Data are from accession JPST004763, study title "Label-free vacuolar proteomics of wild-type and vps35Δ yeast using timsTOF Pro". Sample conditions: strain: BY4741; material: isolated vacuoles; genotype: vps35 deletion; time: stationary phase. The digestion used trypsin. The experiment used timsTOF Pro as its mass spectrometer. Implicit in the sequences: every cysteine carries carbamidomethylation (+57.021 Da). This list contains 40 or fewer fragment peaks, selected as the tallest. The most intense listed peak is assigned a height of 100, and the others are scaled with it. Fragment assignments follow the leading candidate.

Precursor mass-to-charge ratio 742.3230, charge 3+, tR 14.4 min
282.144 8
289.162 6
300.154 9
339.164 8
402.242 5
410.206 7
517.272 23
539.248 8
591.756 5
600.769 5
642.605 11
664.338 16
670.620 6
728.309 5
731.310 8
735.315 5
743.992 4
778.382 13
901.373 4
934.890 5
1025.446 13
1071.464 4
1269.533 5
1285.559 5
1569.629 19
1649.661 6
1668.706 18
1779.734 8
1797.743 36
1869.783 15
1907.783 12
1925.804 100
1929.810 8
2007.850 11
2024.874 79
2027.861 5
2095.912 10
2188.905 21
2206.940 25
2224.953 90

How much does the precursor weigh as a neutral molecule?
M = (m/z − 1.00728) × 3 = 2223.947 Da.

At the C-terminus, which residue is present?
Arginine, R.

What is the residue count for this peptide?
Peptide length = 19 residues.

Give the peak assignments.
y(2)	289.162
y(3)	402.242
y(4)	517.272
y(5)	664.338
y(6)	778.382
y(8)	1025.446
y(12)	1569.629
y(13)	1668.706
y(14)	1797.743
y(15)^2+	934.890
y(16)	1925.804
y(16)^3+	642.605
y(17)	2024.874
y(18)	2095.912
b(3)	300.154
b(10)	1071.464
b(11)^2+	600.769
y(14)-H2O	1779.734
y(16)-H2O	1907.783
y(17)-NH3	2007.850
b(3)-H2O	282.144
b(4)-H2O	339.164
b(5)-H2O	410.206
b(6)-H2O	539.248
b(11)-H2O^2+	591.756
b(12)-H2O	1269.533
parent	2224.953

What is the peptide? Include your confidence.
{"EAVGAEVDHYESCNFDINR": "99%"}